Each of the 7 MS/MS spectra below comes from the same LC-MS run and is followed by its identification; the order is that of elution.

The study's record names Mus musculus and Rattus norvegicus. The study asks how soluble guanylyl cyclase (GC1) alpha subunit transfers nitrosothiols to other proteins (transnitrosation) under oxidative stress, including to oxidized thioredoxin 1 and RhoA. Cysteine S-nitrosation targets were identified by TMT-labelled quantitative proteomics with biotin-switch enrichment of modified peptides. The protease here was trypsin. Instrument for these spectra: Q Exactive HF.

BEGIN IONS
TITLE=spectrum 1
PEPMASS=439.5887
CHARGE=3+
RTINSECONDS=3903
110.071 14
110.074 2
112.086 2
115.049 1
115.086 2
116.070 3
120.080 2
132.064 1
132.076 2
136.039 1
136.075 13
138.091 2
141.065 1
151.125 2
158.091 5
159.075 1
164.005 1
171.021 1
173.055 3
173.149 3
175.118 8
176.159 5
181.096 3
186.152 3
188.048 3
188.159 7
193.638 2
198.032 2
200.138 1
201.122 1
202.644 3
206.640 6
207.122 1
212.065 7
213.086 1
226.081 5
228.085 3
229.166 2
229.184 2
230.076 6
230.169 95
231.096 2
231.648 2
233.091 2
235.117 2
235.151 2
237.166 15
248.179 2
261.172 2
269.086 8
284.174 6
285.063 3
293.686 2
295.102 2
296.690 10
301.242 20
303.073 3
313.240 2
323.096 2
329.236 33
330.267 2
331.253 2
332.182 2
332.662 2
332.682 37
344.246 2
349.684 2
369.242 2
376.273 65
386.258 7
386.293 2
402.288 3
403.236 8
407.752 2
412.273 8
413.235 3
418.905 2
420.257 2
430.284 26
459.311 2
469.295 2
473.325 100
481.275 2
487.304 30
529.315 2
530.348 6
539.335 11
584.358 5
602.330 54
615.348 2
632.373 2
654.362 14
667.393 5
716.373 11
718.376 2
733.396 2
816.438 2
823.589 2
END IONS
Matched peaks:
- y_1 +K(tmt), 376.273
- y_2 +P, 473.325
- y_2(2+), 237.166
- b_1 +(tmt)-V, 329.236
- b_2 +T, 430.284
- b_3 +G, 487.304
- b_4 +D, 602.330
- b_5 +N, 716.373
- y_3-17, 584.358
- b_2-18, 412.273
- b_3-18, 469.295
- a_1, 301.242
- a_2, 402.288
- a_3, 459.311
- TG-18 internal, 141.065
- TG internal, 159.075
- GD internal, 173.055
- DN internal, 230.076
- cleaved tag, 230.169
Shortlist: {"(tmt)-VTGDNQPK(tmt)": "99%"}
Modified residues: a TMT 6/10/11-plex tag on the N-terminus and a TMT 6/10/11-plex tag on K8; Mass error: -4.5 ppm

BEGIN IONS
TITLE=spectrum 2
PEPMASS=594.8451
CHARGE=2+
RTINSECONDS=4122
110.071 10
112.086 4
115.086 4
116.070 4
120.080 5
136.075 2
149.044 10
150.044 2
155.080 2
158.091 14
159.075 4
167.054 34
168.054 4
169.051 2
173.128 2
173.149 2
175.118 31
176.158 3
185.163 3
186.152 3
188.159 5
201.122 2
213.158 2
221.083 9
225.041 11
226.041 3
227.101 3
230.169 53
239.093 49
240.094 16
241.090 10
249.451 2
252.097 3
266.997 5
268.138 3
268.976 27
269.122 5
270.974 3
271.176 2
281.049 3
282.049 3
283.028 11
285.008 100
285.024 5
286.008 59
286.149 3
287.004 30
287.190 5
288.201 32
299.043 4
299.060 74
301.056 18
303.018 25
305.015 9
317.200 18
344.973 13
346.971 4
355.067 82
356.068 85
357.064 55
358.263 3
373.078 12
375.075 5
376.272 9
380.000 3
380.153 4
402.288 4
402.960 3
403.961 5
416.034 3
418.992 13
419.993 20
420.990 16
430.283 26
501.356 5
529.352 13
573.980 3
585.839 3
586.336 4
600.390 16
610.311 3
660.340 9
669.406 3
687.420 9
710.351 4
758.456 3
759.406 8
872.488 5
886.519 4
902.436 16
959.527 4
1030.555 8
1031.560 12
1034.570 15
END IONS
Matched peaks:
- y_1 +R, 175.118
- y_6, 660.340
- y_7 +V, 759.406
- y_8 +L, 872.488
- b_1 +(tmt)-S, 317.200
- b_2 +L, 430.283
- b_3 +V, 529.352
- b_4 +A, 600.390
- b_5 +S, 687.420
- b_6 +A, 758.456
- b_7 +Q, 886.519
- y_1-17, 158.091
- y_2-17, 286.149
- b_5-18, 669.406
- a_2, 402.288
- a_3, 501.356
- precursor-18(2+), 585.839
- precursor-17(2+), 586.336
- imm R-17, 112.086
- cleaved tag, 230.169
Shortlist: {"(tmt)-SLVASAQQR": "90%"}
Modified residues: a TMT 6/10/11-plex tag on the N-terminus; Mass error: -5.8 ppm

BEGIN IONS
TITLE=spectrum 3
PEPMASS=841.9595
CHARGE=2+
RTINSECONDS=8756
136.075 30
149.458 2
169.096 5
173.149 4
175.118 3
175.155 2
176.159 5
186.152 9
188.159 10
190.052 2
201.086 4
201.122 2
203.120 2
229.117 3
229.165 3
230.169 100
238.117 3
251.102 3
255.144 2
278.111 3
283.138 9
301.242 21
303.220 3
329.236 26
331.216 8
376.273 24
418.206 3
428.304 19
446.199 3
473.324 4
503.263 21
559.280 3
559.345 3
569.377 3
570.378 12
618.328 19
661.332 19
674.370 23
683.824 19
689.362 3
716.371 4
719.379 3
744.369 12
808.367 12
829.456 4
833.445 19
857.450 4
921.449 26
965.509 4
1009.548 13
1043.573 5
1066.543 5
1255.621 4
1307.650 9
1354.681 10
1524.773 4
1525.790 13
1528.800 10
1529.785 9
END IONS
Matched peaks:
- y_1 +K(tmt), 376.273
- y_6, 1009.548
- y_8 +MD, 1255.621
- y_9 +V, 1354.681
- b_1 +(tmt)-V, 329.236
- b_2 +V, 428.304
- b_3 +M, 559.345
- b_4 +D, 674.370
- b_9, 1307.650
- y_5-17, 829.456
- a_1, 301.242
- precursor-17(2+), 833.445
- imm Y, 136.075
- cleaved tag, 230.169
Shortlist: {"(tmt)-VVMDYNNLEK(tmt)": "99%"}
Modified residues: a TMT 6/10/11-plex tag on the N-terminus and a TMT 6/10/11-plex tag on K10; Mass error: -4.2 ppm

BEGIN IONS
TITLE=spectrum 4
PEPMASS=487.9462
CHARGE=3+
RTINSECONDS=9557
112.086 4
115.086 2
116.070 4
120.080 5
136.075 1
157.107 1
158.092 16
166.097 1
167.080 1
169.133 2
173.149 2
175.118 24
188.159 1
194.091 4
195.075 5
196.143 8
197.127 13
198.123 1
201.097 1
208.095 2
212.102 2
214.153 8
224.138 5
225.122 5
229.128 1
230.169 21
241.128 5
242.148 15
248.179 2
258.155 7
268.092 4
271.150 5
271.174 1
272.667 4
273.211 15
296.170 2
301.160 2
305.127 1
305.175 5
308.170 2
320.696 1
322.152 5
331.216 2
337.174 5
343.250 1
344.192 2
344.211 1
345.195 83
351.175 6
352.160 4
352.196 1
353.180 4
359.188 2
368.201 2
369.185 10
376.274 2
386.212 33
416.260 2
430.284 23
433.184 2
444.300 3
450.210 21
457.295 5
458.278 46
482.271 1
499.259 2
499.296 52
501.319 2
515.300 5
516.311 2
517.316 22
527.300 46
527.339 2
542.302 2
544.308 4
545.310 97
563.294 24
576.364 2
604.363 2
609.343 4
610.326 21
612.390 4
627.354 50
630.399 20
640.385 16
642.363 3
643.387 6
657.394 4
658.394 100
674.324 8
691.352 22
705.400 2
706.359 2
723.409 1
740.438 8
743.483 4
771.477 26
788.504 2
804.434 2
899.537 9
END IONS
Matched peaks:
- y_1 +R, 175.118
- y_2 +M(ox), 322.152
- y_3 +Q, 450.210
- y_4 +I, 563.294
- y_5 +Q, 691.352
- y_6 +L, 804.434
- b_1 +(tmt)-D, 345.195
- b_2 +L, 458.278
- b_3 +S, 545.310
- b_4 +L, 658.394
- b_5 +L, 771.477
- b_6 +Q, 899.537
- y_1-18, 157.107
- y_1-17, 158.092
- y_2-64, 258.155
- y_2-17, 305.127
- y_3-64, 386.212
- y_3-17, 433.184
- y_4-64, 499.296
- y_5-64, 627.354
- y_5-17, 674.324
- y_6-64, 740.438
- b_3-18, 527.300
- b_4-18, 640.385
- a_2, 430.284
- a_3, 517.316
- a_4, 630.399
- a_5, 743.483
- precursor-17(3+), 482.271
- LQ-28 internal, 214.153
- LQ internal, 242.148
- imm R-17, 112.086
- cleaved tag, 230.169
Shortlist: {"(tmt)-DLSLLQIQM(ox)R": "99%"}
Modified residues: a TMT 6/10/11-plex tag on the N-terminus and oxidation on M9; Mass error: -3.8 ppm

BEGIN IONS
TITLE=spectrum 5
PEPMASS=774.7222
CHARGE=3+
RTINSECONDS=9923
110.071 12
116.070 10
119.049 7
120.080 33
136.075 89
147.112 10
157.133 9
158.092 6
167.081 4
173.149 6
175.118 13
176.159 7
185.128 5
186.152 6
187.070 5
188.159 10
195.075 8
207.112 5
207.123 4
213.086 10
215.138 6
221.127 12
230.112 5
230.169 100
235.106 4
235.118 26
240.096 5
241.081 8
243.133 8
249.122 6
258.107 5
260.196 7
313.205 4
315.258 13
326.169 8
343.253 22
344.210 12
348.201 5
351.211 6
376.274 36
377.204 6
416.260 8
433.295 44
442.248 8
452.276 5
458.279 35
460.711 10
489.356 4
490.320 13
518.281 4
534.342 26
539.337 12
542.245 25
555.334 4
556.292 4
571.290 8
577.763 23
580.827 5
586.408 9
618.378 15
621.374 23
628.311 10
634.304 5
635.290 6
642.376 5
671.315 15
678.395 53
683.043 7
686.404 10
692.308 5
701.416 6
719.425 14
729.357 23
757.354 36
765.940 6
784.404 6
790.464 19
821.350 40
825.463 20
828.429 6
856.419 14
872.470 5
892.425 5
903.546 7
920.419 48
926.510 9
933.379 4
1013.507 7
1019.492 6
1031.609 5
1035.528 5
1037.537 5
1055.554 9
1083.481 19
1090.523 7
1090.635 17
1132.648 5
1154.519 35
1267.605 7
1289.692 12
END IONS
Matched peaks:
- y_1 +K(tmt), 376.274
- y_2 +G, 433.295
- y_3 +T, 534.342
- y_4 +S, 621.374
- y_5 +G, 678.395
- y_6 +F, 825.463
- y_7 +T, 926.510
- y_8 +E, 1055.554
- b_1 +(tmt)-M(ox), 377.204
- b_3 +EE, 635.290
- b_4 +G, 692.308
- b_5 +E, 821.350
- b_6 +V, 920.419
- b_7 +Y, 1083.481
- b_8 +A, 1154.519
- b_9 +I, 1267.605
- y_8-18, 1037.537
- b_2-64, 442.248
- b_3-64, 571.290
- b_4-64, 628.311
- b_5-64, 757.354
- b_6-64, 856.419
- b_8-64, 1090.523
- a_6, 892.425
- imm F, 120.080
- imm Y, 136.075
- cleaved tag, 230.169
Shortlist: {"(tmt)-M(ox)EEGEVYAIETFGSTGK(tmt)": "99%"}
Modified residues: a TMT 6/10/11-plex tag on the N-terminus, oxidation on M1 and a TMT 6/10/11-plex tag on K17; Mass error: -2.4 ppm

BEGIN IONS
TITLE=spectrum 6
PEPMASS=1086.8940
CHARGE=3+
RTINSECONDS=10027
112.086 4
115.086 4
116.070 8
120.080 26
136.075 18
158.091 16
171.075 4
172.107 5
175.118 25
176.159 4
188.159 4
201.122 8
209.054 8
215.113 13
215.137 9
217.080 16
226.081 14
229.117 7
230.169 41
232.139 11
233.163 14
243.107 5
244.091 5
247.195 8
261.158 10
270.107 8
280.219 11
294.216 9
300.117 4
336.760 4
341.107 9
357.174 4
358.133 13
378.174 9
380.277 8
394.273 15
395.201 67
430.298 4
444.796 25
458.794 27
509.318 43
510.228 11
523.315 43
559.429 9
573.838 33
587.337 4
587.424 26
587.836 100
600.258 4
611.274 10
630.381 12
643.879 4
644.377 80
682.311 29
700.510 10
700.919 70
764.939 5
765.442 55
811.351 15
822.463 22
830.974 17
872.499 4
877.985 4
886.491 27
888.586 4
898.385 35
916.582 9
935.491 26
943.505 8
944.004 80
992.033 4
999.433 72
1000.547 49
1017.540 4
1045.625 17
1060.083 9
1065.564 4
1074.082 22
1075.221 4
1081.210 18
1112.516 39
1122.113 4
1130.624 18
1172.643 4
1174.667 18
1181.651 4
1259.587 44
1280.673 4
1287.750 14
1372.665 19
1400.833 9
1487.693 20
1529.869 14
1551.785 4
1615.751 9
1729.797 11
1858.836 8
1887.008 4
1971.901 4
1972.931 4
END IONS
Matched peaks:
- y_1 +R, 175.118
- y_2 +G, 232.139
- y_3 +Y, 395.201
- y_4 +D, 510.228
- y_5 +T, 611.274
- y_6 +A, 682.311
- y_7 +E, 811.351
- y_8 +S, 898.385
- y_9 +T, 999.433
- y_10 +L, 1112.516
- y_11 +F, 1259.587
- y_12 +L, 1372.665
- y_13 +D, 1487.693
- y_14 +Q, 1615.751
- y_15 +N, 1729.797
- y_16 +E, 1858.836
- b_1 +(tmt)-K(tmt), 587.424
- b_1(2+), 294.216
- b_2 +L, 700.510
- b_3(2+) +S, 394.273
- b_4 +E, 916.582
- b_4(2+), 458.794
- b_5 +E, 1045.625
- b_5(2+), 523.315
- b_6 +E, 1174.667
- b_6(2+), 587.836
- b_7 +I, 1287.750
- b_7(2+), 644.377
- b_8 +L, 1400.833
- b_8(2+), 700.919
- b_9 +E, 1529.869
- b_9(2+), 765.442
- b_10(2+) +N, 822.463
- b_11(2+) +Q, 886.491
- b_12 +D, 1887.008
- b_12(2+), 944.004
- b_13(2+) +L, 1000.547
- b_14(2+) +F, 1074.082
- b_15(2+) +L, 1130.624
- y_1-17, 158.091
- y_2-17, 215.113
- y_3-17, 378.174
- b_11-17(2+), 877.985
- b_12-17(2+), 935.491
- b_13-17(2+), 992.033
- b_14-17(2+), 1065.564
- b_15-17(2+), 1122.113
- b_18-17(2+), 1280.673
- a_1, 559.429
- a_4, 888.586
- precursor-17(3+), 1081.210
- LS internal, 201.122
- LT internal, 215.137
- SE internal, 217.080
- EN-18 internal, 226.081
- DL internal, 229.117
- LF-28 internal, 233.163
- NQ internal, 243.107
- EN internal, 244.091
- LF internal, 261.158
- LEN internal, 357.174
- NQD internal, 358.133
- imm R-17, 112.086
- imm F, 120.080
- imm Y, 136.075
- cleaved tag, 230.169
Shortlist: {"(tmt)-K(tmt)LSEEEILENQDLFLTSEATDYGR": "99%"}
Modified residues: a TMT 6/10/11-plex tag on the N-terminus and a TMT 6/10/11-plex tag on K1; Mass error: -3.3 ppm

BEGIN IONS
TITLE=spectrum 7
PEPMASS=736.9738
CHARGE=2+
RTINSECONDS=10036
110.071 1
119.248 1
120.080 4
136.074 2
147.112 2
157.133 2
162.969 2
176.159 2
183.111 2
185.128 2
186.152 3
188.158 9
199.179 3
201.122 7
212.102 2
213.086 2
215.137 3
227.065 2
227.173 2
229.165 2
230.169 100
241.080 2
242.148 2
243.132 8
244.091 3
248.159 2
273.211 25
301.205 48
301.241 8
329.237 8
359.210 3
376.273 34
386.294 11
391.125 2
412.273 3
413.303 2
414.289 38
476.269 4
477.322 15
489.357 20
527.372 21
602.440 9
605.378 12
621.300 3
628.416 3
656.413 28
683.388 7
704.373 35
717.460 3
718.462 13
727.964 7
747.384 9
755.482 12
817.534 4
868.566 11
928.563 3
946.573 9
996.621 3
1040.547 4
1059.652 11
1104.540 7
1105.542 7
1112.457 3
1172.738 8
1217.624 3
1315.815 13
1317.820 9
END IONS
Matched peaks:
- y_1 +K(tmt), 376.273
- y_2 +T, 477.322
- y_3 +Q, 605.378
- y_4 +L, 718.462
- y_5 +V, 817.534
- y_6 +E, 946.573
- y_7 +L, 1059.652
- y_8 +I, 1172.738
- b_1 +(tmt)-A, 301.205
- b_2 +I, 414.289
- b_3 +L, 527.372
- b_4 +E, 656.413
- b_5 +V, 755.482
- b_6 +L, 868.566
- b_7 +Q, 996.621
- y_6-18, 928.563
- a_1, 273.211
- a_2, 386.294
- a_4, 628.416
- precursor-18(2+), 727.964
- IL-28 internal, 199.179
- LE-28 internal, 215.137
- IL internal, 227.173
- LQ internal, 242.148
- LE internal, 243.132
- cleaved tag, 230.169
Shortlist: {"(tmt)-AILEVLQTK(tmt)": "99%"}
Modified residues: a TMT 6/10/11-plex tag on the N-terminus and a TMT 6/10/11-plex tag on K9; Mass error: -3.3 ppm